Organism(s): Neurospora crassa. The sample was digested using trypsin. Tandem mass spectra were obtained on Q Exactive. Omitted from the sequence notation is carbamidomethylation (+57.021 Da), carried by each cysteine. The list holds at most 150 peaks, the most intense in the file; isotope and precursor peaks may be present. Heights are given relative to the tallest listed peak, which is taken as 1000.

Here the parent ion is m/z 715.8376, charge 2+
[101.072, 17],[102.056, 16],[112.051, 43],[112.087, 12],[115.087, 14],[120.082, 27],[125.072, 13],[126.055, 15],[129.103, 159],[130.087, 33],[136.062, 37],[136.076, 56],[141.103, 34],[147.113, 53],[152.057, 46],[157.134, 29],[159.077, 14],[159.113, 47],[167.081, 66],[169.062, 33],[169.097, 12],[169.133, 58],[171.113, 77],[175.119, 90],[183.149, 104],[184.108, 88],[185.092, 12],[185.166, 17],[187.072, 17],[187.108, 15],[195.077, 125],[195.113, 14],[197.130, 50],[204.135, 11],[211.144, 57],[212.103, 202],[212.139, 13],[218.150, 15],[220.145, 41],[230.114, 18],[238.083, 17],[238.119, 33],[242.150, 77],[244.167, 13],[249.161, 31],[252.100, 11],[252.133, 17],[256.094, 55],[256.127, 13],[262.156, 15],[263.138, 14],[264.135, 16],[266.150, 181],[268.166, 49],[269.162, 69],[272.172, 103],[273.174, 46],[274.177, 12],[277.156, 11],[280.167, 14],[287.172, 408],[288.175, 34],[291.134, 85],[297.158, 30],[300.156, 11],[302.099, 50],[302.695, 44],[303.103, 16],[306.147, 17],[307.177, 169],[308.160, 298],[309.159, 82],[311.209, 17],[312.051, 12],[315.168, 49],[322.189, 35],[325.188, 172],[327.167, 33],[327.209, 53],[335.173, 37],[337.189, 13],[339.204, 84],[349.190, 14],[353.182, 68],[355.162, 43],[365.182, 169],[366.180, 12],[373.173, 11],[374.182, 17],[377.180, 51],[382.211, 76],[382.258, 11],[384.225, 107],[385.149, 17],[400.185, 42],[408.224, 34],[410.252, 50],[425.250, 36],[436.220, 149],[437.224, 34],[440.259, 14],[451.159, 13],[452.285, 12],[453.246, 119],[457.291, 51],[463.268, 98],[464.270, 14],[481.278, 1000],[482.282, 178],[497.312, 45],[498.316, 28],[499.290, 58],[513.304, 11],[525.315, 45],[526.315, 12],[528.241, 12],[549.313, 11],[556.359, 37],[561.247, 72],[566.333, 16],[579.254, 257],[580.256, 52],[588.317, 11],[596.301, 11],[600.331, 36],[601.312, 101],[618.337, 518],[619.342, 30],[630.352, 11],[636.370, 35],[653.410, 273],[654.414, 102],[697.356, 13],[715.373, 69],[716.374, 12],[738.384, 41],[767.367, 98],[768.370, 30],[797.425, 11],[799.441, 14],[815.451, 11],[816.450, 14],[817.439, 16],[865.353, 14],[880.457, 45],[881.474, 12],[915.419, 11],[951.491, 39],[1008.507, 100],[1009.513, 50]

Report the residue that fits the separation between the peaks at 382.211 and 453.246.
With a residue mass of 71.037, alanine (A) matches the gap of 71.035.

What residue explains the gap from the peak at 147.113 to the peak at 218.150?
gap=71.037; residue=alanine (A); residue mass=71.037

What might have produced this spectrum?
NPLGAIGNDPPS[Phospho]AK
Confidence: confident

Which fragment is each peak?
129.103 y1-H2O | 130.087 y1-NH3 | 147.113 y1 | 171.113 int. LG | 183.149 int. PL-CO | 184.108 a2 | 195.077 b2-NH3 | 195.113 int. PP | 211.144 int. PL | 212.103 b2 | 218.150 y2 | 242.150 int. LGA | 268.166 int. PLG | 287.172 y3-H3PO4 | 288.175 y3-H3PO4 M+1 | 307.177 b3-H2O | 308.160 b3-NH3 | 325.188 b3 | 339.204 int. PLGA | 365.182 b4-NH3 | 382.211 b4 | 384.225 y4-H3PO4 | 385.149 y3 | 400.185 int. IGND | 425.250 a5 | 436.220 b5-NH3 | 437.224 b5-NH3 M+1 | 452.285 int. PLGAI | 453.246 b5 | 481.278 y5-H3PO4 | 482.282 y5-H3PO4 M+1 | 561.247 y5-H2O | 566.333 b6 | 579.254 y5 | 580.256 y5 M+1 | 596.301 y6-H3PO4 | 767.367 y8-H3PO4 | 768.370 y8-H3PO4 M+1 | 865.353 y8 | 880.457 y9-H3PO4 | 951.491 y10-H3PO4 | 1008.507 y11-H3PO4 | 1009.513 y11-H3PO4 M+1

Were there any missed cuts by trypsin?
No missed cleavages.

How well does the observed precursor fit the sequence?
Theoretical m/z 715.8374; mass error +0.3 ppm.

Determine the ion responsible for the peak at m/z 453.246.
m/z 453.246 is labelled b5, which refers to the first 5 residues (NPLGA), charge 1+.

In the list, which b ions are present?
b2, b3, b4, b5 and b6.